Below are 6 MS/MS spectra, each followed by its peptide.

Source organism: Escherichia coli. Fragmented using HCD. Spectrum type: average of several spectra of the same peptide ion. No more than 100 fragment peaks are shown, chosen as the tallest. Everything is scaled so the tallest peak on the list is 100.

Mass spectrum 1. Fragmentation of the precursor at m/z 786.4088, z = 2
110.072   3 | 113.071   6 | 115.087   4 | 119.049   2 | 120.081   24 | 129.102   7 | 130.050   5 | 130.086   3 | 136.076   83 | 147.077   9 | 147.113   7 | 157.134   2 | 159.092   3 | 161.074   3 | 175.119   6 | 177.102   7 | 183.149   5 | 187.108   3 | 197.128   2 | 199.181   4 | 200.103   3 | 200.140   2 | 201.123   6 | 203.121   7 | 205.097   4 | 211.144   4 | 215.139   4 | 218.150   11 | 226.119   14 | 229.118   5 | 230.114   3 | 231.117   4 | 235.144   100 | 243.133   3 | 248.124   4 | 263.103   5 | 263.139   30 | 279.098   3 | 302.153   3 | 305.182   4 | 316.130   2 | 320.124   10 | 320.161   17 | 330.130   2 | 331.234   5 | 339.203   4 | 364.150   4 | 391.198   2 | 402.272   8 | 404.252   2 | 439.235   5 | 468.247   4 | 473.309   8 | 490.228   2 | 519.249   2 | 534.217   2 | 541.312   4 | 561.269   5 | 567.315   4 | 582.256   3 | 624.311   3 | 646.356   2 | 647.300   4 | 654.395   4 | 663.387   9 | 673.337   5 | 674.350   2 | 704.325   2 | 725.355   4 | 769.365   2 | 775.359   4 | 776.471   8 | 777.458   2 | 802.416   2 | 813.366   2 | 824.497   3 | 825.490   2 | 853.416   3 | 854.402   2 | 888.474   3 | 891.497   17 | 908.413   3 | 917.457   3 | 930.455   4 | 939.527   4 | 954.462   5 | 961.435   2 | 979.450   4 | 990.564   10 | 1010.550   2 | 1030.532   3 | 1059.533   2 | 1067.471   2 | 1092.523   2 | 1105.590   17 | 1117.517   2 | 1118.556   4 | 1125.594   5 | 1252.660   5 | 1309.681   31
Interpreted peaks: 120.08 imm F, 129.10 y1-H2O, 130.09 y1-NH3, 136.08 imm Y, 147.11 y1, 159.09 imm W, 177.10 internal GF-CO, 200.14 y2-H2O, 201.12 y2-NH3, 205.10 internal GF, 218.15 y2, 229.12 internal DL, 235.14 a2, 263.10 internal FD, 263.14 b2, 302.15 b3-H2O, 320.12 internal GFD, 320.16 b3, 330.13 internal DVD, 331.23 y3, 402.27 y4, 473.31 y5, 490.23 internal DLW(kyn)A, 582.26 b5, 646.36 y6-NH3, 663.39 y6, 776.47 y7, 891.50 y8, 990.56 y9, 1105.59 y10, 1252.66 y11, 1309.68 y12
Sequence: YVGFDVDLW(kyn)AAIAK
Reliability: confident
Monoisotopic mass: 1570.8031 Da | Backbone bonds with an ion: 12 of 13 | Organism: Escherichia coli

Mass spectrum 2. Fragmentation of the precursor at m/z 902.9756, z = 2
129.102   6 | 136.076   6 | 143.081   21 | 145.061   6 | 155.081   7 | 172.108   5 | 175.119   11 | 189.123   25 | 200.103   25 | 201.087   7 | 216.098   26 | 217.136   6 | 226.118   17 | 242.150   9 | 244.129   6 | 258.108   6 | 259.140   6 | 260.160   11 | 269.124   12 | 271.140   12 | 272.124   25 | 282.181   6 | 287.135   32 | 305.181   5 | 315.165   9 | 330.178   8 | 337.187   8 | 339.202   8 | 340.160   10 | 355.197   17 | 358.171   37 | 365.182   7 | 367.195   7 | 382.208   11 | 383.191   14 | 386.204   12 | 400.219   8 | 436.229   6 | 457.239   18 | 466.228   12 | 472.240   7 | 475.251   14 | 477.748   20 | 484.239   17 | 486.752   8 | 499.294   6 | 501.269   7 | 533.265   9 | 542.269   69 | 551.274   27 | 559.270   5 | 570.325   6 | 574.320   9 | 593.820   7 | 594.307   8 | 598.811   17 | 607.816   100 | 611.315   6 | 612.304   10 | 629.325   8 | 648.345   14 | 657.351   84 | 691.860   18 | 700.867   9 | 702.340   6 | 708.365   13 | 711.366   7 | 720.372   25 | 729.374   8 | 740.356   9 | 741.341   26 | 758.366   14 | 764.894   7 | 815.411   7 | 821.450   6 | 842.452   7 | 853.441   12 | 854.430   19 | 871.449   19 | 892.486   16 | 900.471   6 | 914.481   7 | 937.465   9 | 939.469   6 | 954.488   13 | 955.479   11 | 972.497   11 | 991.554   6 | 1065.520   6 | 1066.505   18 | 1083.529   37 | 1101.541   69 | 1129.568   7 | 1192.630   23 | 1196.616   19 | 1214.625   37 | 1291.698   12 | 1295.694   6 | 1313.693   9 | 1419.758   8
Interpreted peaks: 129.10 y1-H2O, 201.09 b2, 244.13 a3, 272.12 b3, 305.18 y3, 367.20 b4-H2O, 708.37 y7, 821.45 y8, 892.49 y9, 991.55 y10, 1192.63 y12, 1291.70 y13
Sequence: EAAIQ(deam)VSNVAIFNAATGK
Reliability: fairly confident
Monoisotopic mass: 1803.9367 Da | Backbone bonds with an ion: 9 of 17 | Organism: Escherichia coli

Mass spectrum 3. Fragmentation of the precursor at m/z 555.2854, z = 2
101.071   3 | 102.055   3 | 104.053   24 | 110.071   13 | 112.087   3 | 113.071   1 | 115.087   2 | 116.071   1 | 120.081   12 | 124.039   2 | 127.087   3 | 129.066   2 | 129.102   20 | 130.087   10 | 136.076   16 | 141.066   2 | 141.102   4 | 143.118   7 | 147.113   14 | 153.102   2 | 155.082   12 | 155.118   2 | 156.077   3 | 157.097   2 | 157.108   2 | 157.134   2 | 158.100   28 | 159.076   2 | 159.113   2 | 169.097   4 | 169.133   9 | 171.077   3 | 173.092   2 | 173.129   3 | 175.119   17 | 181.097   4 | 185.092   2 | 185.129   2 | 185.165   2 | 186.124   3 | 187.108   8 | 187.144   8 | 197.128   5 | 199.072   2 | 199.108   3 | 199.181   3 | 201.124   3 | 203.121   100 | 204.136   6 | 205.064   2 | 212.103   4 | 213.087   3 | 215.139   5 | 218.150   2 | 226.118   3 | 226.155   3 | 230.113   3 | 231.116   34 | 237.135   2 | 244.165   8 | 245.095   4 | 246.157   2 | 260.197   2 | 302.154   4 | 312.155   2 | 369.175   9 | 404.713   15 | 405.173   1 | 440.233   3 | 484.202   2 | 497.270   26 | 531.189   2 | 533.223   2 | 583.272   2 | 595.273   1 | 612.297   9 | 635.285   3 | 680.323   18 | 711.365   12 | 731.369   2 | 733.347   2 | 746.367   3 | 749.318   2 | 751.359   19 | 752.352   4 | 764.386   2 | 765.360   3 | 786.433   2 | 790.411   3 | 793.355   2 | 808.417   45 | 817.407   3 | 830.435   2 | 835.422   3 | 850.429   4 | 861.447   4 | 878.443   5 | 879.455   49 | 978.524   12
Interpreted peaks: 104.05 imm M, 141.07 internal GT-H2O, 159.08 internal GT, 169.10 y1, 169.13 internal PV-CO, 187.14 internal TI-CO, 197.13 internal PV, 203.12 a2, 215.14 internal TI, 226.12 y2, 231.12 b2, 302.15 b3, 312.16 internal PVD, 369.18 internal PVDG, 404.71 y8^2+, 497.27 y5, 612.30 y6, 711.37 y7, 790.41 y8-H2O, 808.42 y8, 861.45 y9-H2O, 879.46 y9, 978.52 y10
Sequence: MVAPVDGTIGK, carrying a sodium ion in place of a proton (+21.982 Da) at an undetermined site
Reliability: confident
Organism: Escherichia coli

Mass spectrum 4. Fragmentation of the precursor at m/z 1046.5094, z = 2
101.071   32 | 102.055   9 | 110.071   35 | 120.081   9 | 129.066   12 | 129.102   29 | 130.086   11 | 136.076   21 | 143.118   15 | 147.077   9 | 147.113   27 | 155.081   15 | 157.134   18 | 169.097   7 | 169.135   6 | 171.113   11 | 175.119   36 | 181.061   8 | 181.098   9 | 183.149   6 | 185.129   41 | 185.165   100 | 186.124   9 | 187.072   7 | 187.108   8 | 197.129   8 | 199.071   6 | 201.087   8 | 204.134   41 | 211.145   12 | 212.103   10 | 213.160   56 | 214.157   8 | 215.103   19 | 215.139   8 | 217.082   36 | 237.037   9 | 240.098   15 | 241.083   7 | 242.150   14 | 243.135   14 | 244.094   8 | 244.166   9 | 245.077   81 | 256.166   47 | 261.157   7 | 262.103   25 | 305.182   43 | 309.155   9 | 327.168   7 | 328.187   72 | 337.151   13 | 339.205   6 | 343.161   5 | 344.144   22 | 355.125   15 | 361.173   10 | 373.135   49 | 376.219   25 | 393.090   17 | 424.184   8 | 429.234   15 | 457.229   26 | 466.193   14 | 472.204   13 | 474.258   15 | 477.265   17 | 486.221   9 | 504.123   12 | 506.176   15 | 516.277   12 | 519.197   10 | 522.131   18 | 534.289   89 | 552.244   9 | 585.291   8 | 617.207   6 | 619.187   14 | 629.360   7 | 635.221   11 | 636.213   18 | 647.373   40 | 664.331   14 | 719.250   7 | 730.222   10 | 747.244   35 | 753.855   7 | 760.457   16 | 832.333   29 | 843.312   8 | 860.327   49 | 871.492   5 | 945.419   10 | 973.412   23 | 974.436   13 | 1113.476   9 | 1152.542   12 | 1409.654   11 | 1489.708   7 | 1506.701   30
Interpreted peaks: 101.07 imm Q, 102.06 imm E, 129.10 y1-H2O, 130.09 y1-NH3, 147.11 y1, 185.17 a2, 186.12 y2-H2O, 187.11 y2-NH3, 204.13 y2, 213.16 b2, 305.18 y3, 328.19 b3, 344.14 internal VDE, 355.13 internal DEQ-H2O, 373.14 internal DEQ, 376.22 y4, 429.23 a4, 457.23 b4, 472.20 internal VDEQ, 477.27 y5, 516.28 y6-H2O, 534.29 y6, 585.29 b5, 629.36 y7-H2O, 647.37 y7, 664.33 b6-H2O, 760.46 y8, 871.49 y9-NH3, 1489.71 y14-H2O
Sequence: IVDEQPGAEC(hex)QLIGTATGK
Reliability: confident
Monoisotopic mass: 2091.0042 Da | Backbone bonds with an ion: 12 of 18 | Organism: Escherichia coli

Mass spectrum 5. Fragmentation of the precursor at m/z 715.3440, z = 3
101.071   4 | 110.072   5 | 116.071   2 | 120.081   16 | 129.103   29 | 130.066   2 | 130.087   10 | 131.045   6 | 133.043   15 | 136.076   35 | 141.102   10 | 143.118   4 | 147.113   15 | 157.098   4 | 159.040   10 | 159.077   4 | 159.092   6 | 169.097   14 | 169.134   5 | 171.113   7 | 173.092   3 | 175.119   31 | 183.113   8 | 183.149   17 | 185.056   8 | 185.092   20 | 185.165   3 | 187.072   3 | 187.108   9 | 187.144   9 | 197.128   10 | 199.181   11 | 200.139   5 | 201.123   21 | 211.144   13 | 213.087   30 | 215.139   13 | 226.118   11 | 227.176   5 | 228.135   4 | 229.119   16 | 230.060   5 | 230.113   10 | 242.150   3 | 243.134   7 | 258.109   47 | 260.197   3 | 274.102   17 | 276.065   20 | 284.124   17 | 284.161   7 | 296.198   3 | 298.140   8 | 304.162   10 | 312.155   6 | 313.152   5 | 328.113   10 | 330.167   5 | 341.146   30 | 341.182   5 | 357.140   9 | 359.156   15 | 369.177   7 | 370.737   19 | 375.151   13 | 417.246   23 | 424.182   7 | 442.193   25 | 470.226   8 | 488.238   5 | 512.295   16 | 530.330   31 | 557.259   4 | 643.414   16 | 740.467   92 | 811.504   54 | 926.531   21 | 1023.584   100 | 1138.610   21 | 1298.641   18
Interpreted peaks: 131.05 a1, 133.04 imm C(cam), 141.10 internal AP-CO, 159.04 b1, 159.08 internal TG, 169.10 internal AP, 175.12 y1, 183.11 internal VT-H2O, 183.15 internal PI-CO, 185.09 internal DP-CO, 187.07 internal DA, 187.14 internal TL-CO, 197.13 internal TL-H2O, 199.18 internal II-CO, 201.12 internal VT, 211.14 internal PI, 213.09 internal DP, 215.14 internal TL, 227.18 internal II, 230.11 a2, 243.13 internal LE, 258.11 b2, 274.10 internal TGD, 276.07 internal C(cam)D, 284.12 internal PDA, 304.16 y2, 312.16 internal DTL-H2O, 328.11 internal DPD, 330.17 internal DTL, 341.15 b3-H2O, 359.16 b3, 370.74 y6^2+, 375.15 internal TTGD, 417.25 y3, 442.19 b4-H2O, 512.30 y9^2+, 530.33 y4, 643.41 y5, 740.47 y6, 811.50 y7, 926.53 y8, 1023.58 y9, 1138.61 y10, 1298.64 y11
Sequence: (carb)-DVTTGDTLC(cam)DPDAPIILER
Reliability: confident
Monoisotopic mass: 2143.0103 Da | Backbone bonds with an ion: 14 of 18 | Organism: Escherichia coli

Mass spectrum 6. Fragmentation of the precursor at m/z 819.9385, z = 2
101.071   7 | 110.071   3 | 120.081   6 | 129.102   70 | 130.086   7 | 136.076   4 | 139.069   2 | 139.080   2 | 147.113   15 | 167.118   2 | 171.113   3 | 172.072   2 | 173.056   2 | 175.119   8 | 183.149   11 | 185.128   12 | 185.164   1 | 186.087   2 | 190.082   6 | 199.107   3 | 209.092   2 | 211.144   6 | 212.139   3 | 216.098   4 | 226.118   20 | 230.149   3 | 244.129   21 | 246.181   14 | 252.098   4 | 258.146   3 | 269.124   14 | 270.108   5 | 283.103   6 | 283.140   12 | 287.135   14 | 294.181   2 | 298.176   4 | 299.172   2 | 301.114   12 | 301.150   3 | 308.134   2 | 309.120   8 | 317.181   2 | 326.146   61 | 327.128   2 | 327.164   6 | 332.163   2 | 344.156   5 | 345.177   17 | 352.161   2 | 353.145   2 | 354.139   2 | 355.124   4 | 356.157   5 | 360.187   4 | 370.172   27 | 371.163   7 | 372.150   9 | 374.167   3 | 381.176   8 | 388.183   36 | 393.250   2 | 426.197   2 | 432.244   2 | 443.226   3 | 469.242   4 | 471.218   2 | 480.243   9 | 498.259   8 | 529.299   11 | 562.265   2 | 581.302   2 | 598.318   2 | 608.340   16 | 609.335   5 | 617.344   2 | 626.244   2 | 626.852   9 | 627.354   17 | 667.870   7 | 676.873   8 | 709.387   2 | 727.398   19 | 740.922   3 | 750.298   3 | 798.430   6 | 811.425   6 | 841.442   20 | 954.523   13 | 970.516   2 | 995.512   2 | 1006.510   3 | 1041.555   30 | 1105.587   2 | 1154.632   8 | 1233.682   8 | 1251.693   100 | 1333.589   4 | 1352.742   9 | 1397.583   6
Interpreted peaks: 129.10 y1-H2O, 130.09 y1-NH3, 147.11 y1, 171.11 internal TP-CO, 183.15 internal PL-CO, 199.11 internal TP, 211.14 internal PL, 212.14 internal KT-H2O, 216.10 internal NT, 230.15 internal KT, 246.18 y2, 269.12 b2-H2O, 270.11 b2-NH3, 287.14 b2, 298.18 internal PLS, 360.19 a3, 370.17 b3-H2O, 381.18 internal PPGE, 388.18 b3, 432.24 y4, 480.24 internal PPGEV, 498.26 b9-H2O^2+, 529.30 y5, 598.32 b5, 608.34 y6-H2O, 609.34 y6-H2O isotope, 617.34 y12-H2O^2+, 667.87 y13-H2O^2+, 676.87 y13^2+, 709.39 y7-H2O, 727.40 y7, 740.92 y14^2+, 798.43 b7, 811.43 p-NH3^2+, 841.44 y8, 954.52 y9, 995.51 b9-H2O, 1041.56 y10, 1154.63 y11, 1233.68 y12-H2O, 1251.69 y12, 1352.74 y13
Sequence: (carb)-DKTPLSLNTPPGEVK
Reliability: confident
Monoisotopic mass: 1637.8625 Da | Backbone bonds with an ion: 12 of 14 | Organism: Escherichia coli